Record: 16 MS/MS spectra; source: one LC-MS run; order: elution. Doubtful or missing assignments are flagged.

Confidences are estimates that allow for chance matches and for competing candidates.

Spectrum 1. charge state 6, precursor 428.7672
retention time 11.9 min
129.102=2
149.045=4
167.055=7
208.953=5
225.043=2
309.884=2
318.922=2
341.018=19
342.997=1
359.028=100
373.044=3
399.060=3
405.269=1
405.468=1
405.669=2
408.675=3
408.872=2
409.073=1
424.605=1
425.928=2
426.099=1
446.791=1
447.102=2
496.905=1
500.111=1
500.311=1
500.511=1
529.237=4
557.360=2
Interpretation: AGERDKKLAAKKKTDKKRALRR 60%
Precursor neutral mass: 2566.560 Da
Ions assigned: {"y(7)^3": 309.884, "y(10)^3": 424.605, "y(14)^3": 557.360, "b(5)": 529.237, "precursor-NH3^6": 425.928, "precursor-NH3^6+i": 426.099}

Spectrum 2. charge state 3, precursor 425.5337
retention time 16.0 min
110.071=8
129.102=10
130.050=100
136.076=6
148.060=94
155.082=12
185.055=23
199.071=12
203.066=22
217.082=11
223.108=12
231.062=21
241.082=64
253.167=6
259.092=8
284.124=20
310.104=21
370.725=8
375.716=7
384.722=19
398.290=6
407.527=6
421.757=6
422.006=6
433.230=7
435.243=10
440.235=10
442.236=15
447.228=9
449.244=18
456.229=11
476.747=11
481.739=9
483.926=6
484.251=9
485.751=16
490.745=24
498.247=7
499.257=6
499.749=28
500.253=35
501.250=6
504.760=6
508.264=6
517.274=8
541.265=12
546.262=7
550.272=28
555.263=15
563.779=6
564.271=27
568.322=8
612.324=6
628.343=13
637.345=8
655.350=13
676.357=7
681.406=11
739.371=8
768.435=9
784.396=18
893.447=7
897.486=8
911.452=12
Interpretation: unknown
Precursor neutral mass: 1273.579 Da

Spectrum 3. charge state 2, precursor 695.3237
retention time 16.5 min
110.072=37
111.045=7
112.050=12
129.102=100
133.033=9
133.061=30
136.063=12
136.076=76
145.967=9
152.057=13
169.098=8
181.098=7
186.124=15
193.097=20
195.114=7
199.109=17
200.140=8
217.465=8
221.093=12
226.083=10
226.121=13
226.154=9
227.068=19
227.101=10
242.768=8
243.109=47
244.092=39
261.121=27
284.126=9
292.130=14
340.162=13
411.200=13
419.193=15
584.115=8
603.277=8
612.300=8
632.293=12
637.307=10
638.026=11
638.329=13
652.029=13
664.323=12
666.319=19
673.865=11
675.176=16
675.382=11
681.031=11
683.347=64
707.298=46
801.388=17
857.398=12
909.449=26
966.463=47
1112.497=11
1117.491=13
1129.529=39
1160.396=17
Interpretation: SGKPQNAPEGYQN 99%
Precursor neutral mass: 1388.633 Da
Ions assigned: {"y(1)": 133.061, "y(2)": 261.121, "y(6)": 707.298, "y(10)": 1117.491, "b(7)": 683.347, "b(9)": 909.449, "b(10)": 966.463, "b(11)": 1129.529, "y(2)-H2O": 243.109, "y(2)-NH3": 244.092, "b(7)-NH3": 666.319, "b(11)-NH3": 1112.497, "AP internal": 169.098, "GK internal": 186.124, "GY-CO internal": 193.097, "PE-CO internal": 199.109, "GY internal": 221.093, "PQ internal": 226.121, "KP internal": 226.154, "PE internal": 227.101, "PEG internal": 284.126, "YQ internal": 292.130, "PQN internal": 340.162, "PQNA internal": 411.200, "immonium Y": 136.076}

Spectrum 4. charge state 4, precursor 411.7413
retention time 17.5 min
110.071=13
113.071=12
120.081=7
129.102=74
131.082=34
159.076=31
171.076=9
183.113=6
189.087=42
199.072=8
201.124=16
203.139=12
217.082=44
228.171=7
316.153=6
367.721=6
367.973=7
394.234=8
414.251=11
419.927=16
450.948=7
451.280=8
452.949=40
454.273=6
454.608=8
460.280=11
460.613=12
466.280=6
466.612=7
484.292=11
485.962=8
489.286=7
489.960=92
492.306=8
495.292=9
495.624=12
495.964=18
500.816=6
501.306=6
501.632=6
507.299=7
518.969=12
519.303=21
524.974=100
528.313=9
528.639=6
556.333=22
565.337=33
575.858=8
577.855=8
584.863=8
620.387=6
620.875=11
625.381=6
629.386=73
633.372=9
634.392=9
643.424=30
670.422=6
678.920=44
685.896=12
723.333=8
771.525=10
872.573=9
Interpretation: unidentified
Precursor neutral mass: 1642.936 Da

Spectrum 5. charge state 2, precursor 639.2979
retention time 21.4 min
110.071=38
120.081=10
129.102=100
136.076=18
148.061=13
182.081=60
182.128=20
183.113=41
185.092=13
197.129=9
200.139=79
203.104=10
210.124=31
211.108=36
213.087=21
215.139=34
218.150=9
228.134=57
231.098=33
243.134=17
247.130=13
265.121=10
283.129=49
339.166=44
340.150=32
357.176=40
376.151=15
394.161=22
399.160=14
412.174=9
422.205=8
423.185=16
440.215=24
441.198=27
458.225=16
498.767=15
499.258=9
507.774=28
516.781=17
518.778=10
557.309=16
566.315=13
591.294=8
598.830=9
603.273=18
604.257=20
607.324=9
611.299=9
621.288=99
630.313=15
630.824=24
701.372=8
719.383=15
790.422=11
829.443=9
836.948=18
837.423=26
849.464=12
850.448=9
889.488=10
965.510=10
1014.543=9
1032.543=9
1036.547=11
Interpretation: no peptide assigned
Precursor neutral mass: 1276.581 Da

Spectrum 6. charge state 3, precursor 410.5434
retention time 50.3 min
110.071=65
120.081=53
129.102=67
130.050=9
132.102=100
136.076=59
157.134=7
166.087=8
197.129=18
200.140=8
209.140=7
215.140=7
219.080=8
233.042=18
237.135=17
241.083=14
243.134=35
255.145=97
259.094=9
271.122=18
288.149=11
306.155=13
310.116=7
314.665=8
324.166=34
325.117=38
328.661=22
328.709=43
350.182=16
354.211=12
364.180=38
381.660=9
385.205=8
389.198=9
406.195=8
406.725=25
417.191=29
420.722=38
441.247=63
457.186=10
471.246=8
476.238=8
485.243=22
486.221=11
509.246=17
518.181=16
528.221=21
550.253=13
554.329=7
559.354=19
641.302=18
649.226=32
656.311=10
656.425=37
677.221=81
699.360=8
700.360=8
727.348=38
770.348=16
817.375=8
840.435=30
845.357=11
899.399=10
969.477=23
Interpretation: AKDGHFALEEL 95%
Precursor neutral mass: 1228.608 Da
Ions assigned: {"y(1)": 132.102, "b(2)": 200.140, "b(5)": 509.246, "b(6)": 656.311, "b(6)^2": 328.661, "b(7)": 727.348, "b(7)^2": 364.180, "b(8)": 840.435, "b(8)^2": 420.722, "b(9)": 969.477, "b(9)^2": 485.243, "y(2)-H2O": 243.134, "b(9)-H2O^2": 476.238, "a(7)": 699.360, "DGH internal": 310.116, "DGHF internal": 457.186, "immonium H": 110.071, "immonium F": 120.081}

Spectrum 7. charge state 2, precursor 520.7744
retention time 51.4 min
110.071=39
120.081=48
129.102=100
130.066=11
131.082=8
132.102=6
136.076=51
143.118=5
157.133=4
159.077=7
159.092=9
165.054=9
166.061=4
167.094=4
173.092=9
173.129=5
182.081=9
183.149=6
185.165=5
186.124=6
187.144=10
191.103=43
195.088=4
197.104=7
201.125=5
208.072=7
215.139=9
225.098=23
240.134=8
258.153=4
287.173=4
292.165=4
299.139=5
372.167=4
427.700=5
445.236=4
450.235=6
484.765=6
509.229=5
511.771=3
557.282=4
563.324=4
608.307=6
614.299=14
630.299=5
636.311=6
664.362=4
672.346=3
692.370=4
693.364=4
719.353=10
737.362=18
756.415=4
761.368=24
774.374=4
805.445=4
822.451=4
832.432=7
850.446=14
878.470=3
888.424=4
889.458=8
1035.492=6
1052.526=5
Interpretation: TGKYWTLTA 95%
Precursor neutral mass: 1039.534 Da
Ions assigned: {"y(2)": 191.103, "b(2)": 159.077, "b(3)": 287.173, "b(4)": 450.235, "b(5)": 636.311, "b(6)": 737.362, "b(7)": 850.446, "y(2)-H2O": 173.092, "b(6)-H2O": 719.353, "b(7)-H2O": 832.432, "a(2)": 131.082, "a(7)": 822.451, "precursor-H2O^2": 511.771, "immonium Y": 136.076, "immonium W": 159.092}
Apparently also in the isolation window: SHFNPRDYLEKYYKFGSRHSA [z=5] - b(2) 225.098, b(3) 372.167, y(5) 557.282, y(6) 614.299, y(7) 761.368, y(9) 1052.526

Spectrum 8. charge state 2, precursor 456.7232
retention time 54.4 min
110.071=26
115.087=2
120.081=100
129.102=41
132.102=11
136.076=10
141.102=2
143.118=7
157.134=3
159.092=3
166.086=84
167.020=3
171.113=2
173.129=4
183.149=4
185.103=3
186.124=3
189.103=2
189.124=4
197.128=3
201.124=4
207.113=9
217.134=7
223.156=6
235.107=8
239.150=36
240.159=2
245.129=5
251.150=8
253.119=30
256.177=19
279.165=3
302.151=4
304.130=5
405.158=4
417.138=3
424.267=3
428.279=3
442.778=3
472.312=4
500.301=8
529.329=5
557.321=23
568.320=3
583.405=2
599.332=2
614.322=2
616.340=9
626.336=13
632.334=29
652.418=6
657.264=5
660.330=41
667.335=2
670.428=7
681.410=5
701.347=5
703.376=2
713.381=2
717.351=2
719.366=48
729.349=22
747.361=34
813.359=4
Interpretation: VRPFGCSF 95%
Precursor neutral mass: 911.432 Da
Ions assigned: {"y(1)": 166.086, "y(2)": 253.119, "b(2)": 256.177, "b(4)": 500.301, "b(5)": 557.321, "b(5)^2": 279.165, "b(6)": 660.330, "b(7)": 747.361, "y(2)-H2O": 235.107, "b(2)-NH3": 239.150, "b(7)-H2O": 729.349, "a(5)": 529.329, "a(6)": 632.334, "a(7)": 719.366, "PF-CO internal": 217.134, "PF internal": 245.129, "PFG internal": 302.151, "PFGC internal": 405.158, "immonium F": 120.081}

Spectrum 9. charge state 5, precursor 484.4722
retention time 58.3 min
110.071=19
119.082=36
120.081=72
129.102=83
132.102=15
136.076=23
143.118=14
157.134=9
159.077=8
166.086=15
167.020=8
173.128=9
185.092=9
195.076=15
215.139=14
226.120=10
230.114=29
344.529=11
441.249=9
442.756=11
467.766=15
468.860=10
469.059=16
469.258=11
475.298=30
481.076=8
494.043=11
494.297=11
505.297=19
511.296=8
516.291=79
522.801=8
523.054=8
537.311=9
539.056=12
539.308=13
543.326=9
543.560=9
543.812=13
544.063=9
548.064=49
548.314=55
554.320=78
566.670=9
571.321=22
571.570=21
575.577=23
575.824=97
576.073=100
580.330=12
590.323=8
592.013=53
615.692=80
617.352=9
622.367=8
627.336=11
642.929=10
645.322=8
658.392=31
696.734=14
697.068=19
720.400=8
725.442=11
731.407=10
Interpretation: TQTDKALFNRLVPSVNGVRRF 95%
Precursor neutral mass: 2417.325 Da
Ions assigned: {"y(1)": 166.086, "y(8)^2": 467.766, "y(9)^2": 516.291, "y(9)^3": 344.529, "y(11)^2": 622.367, "y(13)^3": 505.297, "y(14)^3": 554.320, "y(15)^3": 592.013, "y(16)^3": 615.692, "y(17)^3": 658.392, "y(18)^3": 696.734, "b(2)": 230.114, "b(6)": 645.322, "y(5)-NH3": 617.352, "immonium F": 120.081, "y(18)^3+i": 697.068}

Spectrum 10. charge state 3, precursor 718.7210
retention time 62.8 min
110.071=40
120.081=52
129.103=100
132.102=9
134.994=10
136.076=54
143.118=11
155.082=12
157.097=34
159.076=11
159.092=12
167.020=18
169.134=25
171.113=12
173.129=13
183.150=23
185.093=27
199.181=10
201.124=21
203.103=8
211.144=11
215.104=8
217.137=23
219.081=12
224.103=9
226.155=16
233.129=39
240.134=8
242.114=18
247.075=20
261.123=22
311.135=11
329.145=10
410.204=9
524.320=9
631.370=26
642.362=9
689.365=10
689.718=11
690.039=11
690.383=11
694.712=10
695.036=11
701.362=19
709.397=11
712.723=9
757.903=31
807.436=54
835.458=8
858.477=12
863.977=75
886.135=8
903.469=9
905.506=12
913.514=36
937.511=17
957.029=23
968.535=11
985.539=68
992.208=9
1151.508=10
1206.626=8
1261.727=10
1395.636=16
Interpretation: SPGSVLVLSARNDEALRQLE 90%
Precursor neutral mass: 2153.141 Da
Ions assigned: {"y(7)": 858.477, "y(12)^2": 701.362, "y(13)^2": 757.903, "y(14)^2": 807.436, "y(15)^2": 863.977, "y(16)^2": 913.514, "y(17)^2": 957.029, "y(18)^2": 985.539, "y(19)^3": 689.718, "b(2)": 185.093, "b(3)": 242.114, "b(4)": 329.145, "b(3)-H2O": 224.103, "b(4)-H2O": 311.135, "b(5)-H2O": 410.204, "a(2)": 157.097, "precursor-H2O^3": 712.723}

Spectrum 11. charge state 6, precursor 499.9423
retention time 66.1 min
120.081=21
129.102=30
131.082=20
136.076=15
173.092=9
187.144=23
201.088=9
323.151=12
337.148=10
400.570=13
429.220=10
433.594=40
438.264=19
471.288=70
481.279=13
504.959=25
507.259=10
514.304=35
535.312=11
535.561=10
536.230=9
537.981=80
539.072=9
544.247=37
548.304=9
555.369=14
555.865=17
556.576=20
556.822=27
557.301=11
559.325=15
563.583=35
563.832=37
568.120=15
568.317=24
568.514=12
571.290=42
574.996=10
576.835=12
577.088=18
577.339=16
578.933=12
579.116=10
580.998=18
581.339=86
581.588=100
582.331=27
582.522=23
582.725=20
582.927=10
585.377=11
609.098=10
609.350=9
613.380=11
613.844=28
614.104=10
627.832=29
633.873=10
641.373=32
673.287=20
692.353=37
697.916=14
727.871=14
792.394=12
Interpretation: unidentified
Precursor neutral mass: 2993.610 Da

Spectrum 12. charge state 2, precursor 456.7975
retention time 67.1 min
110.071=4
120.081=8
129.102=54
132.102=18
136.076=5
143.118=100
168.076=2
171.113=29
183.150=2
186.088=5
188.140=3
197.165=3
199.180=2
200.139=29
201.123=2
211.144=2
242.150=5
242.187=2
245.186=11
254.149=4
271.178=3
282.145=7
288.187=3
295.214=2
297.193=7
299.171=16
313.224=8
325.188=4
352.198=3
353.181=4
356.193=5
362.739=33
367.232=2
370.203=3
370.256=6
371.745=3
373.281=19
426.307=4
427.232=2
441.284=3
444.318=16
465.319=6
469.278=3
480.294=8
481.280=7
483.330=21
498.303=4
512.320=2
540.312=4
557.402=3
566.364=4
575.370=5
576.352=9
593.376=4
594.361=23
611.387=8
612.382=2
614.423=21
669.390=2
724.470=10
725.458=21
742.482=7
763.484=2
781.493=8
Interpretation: unassigned
Precursor neutral mass: 911.580 Da

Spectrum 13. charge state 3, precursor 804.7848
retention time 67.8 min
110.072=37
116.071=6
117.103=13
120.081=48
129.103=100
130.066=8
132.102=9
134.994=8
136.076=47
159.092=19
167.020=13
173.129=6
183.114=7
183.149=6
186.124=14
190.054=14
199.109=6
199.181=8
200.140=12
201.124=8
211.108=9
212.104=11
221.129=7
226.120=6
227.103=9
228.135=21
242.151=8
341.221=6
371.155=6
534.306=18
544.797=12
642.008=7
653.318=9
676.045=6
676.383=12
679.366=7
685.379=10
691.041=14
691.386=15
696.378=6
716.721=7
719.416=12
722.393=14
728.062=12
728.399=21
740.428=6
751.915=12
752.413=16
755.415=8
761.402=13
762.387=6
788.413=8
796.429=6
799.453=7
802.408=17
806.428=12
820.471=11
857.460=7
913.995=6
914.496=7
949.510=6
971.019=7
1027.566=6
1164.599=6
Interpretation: AESIRRIFDANTKPNLNLQVL 90%
Precursor neutral mass: 2411.333 Da
Ions assigned: {"y(1)": 132.102, "b(9)^2": 544.797, "b(13)^2": 751.915, "b(15)^2": 857.460, "b(16)^2": 913.995, "b(17)^2": 971.019, "b(18)^2": 1027.566, "y(3)-H2O": 341.221, "b(6)-NH3": 696.378, "immonium F": 120.081, "b(13)^2+i": 752.413, "b(16)^2+i": 914.496}

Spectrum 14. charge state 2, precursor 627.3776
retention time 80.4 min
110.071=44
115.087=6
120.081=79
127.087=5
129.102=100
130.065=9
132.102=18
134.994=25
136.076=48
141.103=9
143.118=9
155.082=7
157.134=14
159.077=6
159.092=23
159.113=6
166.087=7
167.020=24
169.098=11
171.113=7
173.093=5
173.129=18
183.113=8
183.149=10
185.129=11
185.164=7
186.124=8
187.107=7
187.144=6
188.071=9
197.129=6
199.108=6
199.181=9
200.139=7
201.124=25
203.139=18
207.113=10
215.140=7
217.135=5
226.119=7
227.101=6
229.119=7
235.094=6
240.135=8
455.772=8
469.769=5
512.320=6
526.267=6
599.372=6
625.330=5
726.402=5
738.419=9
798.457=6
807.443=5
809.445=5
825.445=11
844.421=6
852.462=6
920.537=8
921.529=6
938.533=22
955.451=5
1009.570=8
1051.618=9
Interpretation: PGNEKVLSLLAL 99%
Precursor neutral mass: 1252.741 Da
Ions assigned: {"y(1)": 132.102, "y(2)": 203.139, "b(2)": 155.082, "b(5)": 526.267, "b(6)": 625.330, "b(7)": 738.419, "b(8)": 825.445, "b(9)": 938.533, "b(9)^2": 469.769, "b(10)": 1051.618, "y(2)-H2O": 185.129, "b(8)-H2O": 807.443, "a(2)": 127.087}

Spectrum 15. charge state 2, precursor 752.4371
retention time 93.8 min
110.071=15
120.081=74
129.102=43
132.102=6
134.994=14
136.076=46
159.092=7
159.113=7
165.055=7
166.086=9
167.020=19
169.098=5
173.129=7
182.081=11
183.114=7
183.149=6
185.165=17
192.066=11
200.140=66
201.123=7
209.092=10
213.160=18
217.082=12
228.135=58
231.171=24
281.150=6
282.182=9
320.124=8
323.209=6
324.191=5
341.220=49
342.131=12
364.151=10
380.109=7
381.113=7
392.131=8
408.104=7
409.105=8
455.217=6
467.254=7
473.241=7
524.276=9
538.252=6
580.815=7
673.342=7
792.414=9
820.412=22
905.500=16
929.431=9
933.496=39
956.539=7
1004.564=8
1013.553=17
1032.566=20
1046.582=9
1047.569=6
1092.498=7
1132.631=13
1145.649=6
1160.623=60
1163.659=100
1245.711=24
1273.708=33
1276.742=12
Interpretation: NLLPSRQFGFIVL 98%
Precursor neutral mass: 1502.860 Da
Ions assigned: {"y(1)": 132.102, "y(2)": 231.171, "y(10)": 1163.659, "y(11)": 1276.742, "b(2)": 228.135, "b(3)": 341.220, "b(8)": 956.539, "b(9)": 1013.553, "b(10)": 1160.623, "b(10)^2": 580.815, "b(11)": 1273.708, "y(2)-H2O": 213.160, "y(10)-H2O": 1145.649, "b(3)-H2O": 323.209, "b(3)-NH3": 324.191, "a(2)": 200.140, "a(10)": 1132.631, "a(11)": 1245.711, "PSRQFG internal": 673.342, "immonium F": 120.081}

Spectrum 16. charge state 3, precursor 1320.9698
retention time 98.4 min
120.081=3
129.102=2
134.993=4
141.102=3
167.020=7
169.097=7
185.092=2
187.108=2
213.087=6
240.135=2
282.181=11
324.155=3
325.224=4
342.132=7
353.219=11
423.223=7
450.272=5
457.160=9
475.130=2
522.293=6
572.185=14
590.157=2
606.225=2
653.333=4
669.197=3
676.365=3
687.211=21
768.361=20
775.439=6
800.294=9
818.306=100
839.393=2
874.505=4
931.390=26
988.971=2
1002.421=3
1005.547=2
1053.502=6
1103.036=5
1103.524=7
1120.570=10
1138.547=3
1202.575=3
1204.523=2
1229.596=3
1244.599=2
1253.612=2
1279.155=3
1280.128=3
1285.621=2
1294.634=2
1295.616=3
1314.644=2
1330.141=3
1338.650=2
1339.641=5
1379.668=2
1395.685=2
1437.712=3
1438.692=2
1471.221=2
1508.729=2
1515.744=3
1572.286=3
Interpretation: none found
Precursor neutral mass: 3959.888 Da

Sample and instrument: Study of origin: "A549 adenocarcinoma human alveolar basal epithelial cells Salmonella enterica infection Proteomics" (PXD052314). The study's record names Escherichia coli and Homo sapiens. Recorded for this sample: strain: A549; material: cells. Was there a digestion step? No, the peptides were measured without protease treatment. The instrument in this experiment was Orbitrap Exploris 480; ions were fragmented by HCD.